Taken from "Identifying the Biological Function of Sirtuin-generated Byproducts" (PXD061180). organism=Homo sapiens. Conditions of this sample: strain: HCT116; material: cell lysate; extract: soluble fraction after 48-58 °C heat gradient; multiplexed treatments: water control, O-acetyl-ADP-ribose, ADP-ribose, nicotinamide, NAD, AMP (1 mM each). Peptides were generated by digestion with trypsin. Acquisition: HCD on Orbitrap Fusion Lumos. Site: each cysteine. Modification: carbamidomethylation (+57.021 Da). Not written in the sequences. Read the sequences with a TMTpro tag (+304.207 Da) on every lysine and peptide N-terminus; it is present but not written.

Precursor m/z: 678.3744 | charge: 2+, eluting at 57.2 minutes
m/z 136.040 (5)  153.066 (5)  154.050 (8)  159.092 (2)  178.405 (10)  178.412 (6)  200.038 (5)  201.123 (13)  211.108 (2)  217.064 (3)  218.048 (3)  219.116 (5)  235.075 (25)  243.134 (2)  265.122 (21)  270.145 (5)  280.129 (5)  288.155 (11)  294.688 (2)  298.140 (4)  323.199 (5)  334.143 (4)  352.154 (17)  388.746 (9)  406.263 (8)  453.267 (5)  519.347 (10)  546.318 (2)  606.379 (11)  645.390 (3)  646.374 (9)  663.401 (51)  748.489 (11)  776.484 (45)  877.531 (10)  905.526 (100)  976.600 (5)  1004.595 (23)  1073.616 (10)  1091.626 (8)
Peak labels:
m/z 201.123: y2-CH4SO
m/z 217.064: int SM[Oxidation]-H2O
m/z 235.075: int SM[Oxidation]
m/z 243.134: int LE
m/z 265.122: y2
m/z 288.155: y3-CH4SO
m/z 334.143: y3-H2O
m/z 352.154: y3
m/z 406.263: b1
m/z 519.347: b2
m/z 606.379: b3
m/z 645.390: b4-H2O
m/z 646.374: precursor-CH4SO++
m/z 663.401: b4
m/z 748.489: a5
m/z 776.484: b5
m/z 877.531: a6
m/z 905.526: b6
m/z 976.600: a7
m/z 1004.595: b7
m/z 1073.616: b8-H2O
m/z 1091.626: b8
Assignment: TLSGLEVSM[Oxidation]V 99%
PTMs: oxidation on M9; Formula: C52[13C]7H103N11[15N]2O20S; Bonds covered: 8 of 9; Protein match: Glutathione reductase, mitochondrial (GSR, P00390); Protein positions: 301-310; Precursor neutral mass: 1354.734 Da; Specificity: one end was not made by the enzyme; Order taken from the database: M9-V10